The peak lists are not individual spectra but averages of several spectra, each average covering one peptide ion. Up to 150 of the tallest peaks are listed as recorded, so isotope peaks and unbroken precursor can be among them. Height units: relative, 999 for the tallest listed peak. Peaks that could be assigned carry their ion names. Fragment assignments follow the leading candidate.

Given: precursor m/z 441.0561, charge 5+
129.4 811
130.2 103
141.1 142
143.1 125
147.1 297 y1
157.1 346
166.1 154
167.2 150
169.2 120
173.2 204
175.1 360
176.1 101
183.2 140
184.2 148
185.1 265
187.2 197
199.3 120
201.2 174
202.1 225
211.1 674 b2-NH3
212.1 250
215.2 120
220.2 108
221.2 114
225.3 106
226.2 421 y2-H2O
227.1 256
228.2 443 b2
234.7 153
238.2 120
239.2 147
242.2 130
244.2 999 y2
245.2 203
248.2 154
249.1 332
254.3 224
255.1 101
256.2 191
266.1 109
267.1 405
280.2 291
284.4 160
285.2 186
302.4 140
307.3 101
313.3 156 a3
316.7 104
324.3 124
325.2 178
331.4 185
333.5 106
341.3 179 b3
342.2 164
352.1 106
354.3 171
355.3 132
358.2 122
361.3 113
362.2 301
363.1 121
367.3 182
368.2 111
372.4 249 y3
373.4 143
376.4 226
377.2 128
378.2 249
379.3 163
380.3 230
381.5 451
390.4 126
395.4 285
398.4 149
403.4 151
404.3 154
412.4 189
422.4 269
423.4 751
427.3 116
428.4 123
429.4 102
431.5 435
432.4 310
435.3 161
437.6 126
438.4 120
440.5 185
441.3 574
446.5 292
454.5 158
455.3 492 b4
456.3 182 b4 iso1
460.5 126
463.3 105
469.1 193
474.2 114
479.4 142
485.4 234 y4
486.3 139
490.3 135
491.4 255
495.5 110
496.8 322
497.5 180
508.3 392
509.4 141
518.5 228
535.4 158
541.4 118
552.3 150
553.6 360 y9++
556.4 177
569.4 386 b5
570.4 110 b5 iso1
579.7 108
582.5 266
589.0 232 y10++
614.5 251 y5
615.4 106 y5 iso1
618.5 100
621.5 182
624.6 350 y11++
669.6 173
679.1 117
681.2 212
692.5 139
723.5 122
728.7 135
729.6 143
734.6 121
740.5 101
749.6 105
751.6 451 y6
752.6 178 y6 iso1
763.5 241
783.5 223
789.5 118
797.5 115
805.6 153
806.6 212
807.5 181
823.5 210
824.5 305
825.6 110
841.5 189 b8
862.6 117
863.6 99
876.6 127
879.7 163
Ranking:
1) ARLNNNGTLAALLQHELKPK - high, 99%
Modifications: none; Chemical formula: C96H165N31O28; Calculated monoisotopic mass: 2200.2440 Da; Order not shown by the fragments: A1-R2, N6-T8, L12-Q14

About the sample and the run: The origin of the sample is Zea mays. Fragmentation: HCD. The fragment scans are low resolution (about ±0.5 m/z).